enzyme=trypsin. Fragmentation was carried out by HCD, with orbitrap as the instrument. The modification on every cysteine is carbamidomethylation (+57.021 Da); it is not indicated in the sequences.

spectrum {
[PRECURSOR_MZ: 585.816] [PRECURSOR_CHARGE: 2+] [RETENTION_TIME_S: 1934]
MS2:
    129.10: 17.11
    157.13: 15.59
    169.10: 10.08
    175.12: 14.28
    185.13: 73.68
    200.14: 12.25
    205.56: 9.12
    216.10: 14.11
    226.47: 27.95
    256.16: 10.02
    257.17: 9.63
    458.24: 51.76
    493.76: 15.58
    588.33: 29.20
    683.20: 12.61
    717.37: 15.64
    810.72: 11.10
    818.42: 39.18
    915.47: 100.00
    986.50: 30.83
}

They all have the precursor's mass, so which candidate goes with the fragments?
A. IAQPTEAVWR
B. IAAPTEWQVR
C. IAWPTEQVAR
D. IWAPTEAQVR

IAAPTEWQVR, listed as B.

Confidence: 0.99
Interpreted peaks: 175.12 y1, 588.33 y4, 717.37 y5, 818.42 y6, 915.47 y7, 458.24 y7++, 986.50 y8, 493.76 y8++, 185.13 b2, 256.16 b3, 157.13 a2, 169.10 int AP